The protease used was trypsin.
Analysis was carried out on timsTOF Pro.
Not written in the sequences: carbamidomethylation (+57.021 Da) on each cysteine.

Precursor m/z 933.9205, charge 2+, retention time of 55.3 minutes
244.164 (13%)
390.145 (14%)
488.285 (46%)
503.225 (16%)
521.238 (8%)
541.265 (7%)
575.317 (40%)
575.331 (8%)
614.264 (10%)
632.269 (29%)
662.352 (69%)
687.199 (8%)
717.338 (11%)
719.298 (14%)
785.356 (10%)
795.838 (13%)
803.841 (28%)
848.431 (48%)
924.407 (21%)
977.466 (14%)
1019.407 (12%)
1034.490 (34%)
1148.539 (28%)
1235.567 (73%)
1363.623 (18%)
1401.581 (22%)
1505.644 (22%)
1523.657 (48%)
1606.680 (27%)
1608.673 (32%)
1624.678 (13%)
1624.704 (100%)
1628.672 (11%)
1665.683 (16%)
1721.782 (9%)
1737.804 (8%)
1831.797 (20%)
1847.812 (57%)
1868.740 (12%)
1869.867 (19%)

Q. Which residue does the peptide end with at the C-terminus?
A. The residue is lysine (K).

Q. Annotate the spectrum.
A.
y2: 244.164
y4: 488.285
y5: 575.317
y6: 662.352
y7: 848.431
y8: 977.466
y9: 1034.490
y10: 1148.539
y11: 1235.567
y12: 1363.623
y13: 1523.657
y14: 1624.704
y15: 1737.804
b5: 632.269
b6: 719.298
b9: 1019.407
y13-H2O: 1505.644
y14-H2O: 1606.680
y14-H2O^2+: 803.841
b5-H2O: 614.264
TCQ internal: 390.145
ITCQ internal: 503.225

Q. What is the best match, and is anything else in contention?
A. EITCQSNGEWSSPFPK (confidence 99%)